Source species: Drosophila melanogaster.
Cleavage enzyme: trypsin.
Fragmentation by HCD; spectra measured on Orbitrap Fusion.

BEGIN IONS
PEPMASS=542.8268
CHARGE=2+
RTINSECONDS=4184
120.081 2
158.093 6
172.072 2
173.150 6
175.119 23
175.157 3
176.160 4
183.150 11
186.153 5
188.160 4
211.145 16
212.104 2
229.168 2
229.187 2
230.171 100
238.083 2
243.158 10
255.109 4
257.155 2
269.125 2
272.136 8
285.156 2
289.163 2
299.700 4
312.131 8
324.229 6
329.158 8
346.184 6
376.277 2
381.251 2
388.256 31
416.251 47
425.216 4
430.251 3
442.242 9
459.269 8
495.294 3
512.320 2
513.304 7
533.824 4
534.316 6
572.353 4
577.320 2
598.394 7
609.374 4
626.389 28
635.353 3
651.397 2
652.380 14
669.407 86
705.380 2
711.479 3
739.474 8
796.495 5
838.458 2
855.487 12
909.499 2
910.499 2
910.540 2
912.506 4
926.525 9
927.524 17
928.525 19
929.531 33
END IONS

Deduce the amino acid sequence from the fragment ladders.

Precursor m/z = 542.8268, charge = 2+, neutral mass = 1083.639 Da.

y series, C-terminal end first, starting from the mass of water plus a proton (19.018):
y1 175.119: +156.101 = R
y2 289.163: +114.044 = N
y3 346.184: +57.021 = G
y4 459.269: +113.085 = L/I
y5 572.353: +113.084 = L/I
y6 669.407: +97.054 = P
Remainder from the last y ion to MH+: 415.24 = W with the terminal +229.16

Reading from the N-terminal end, the b series starts at a proton (1.007):
b1 416.251: +415.244 = W with the terminal +229.16
b2 513.304: +97.053 = P
b3 626.389: +113.085 = L/I
b4 739.474: +113.085 = L/I
b5 796.495: +57.021 = G
b6 910.540: +114.045 = N
MH+ minus water minus the last b ion: 156.10 = R

This spectrum was matched to [+229.1629]-WPIIGNR, which has a computed mass of 1083.639 Da. Note that the steps do not separate L from I.

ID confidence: 0.99
Marked peaks:
- intact tag, 230.171
- y6, 669.407
- b1, 416.251
- a1, 388.256
- b3, 626.389
- y1, 175.119
- internal PI, 211.145
- y6-NH3, 652.380
- internal PI-CO, 183.150
- y4-NH3, 442.242
- y3-NH3, 329.158
- b4, 739.474
- y2-NH3, 272.136
- y4, 459.269
- b2, 513.304
- a3, 598.394
- internal PII, 324.229
- y1-NH3, 158.093
- y3, 346.184
- prec-NH3(2+), 534.316
- b5, 796.495
- y5, 572.353
- prec-H2O(2+), 533.824
- a4, 711.479
- b2-H2O, 495.294
- internal PIIG, 381.251
- b6, 910.540
- internal GN, 172.072
- y2, 289.163
- internal IGN, 285.156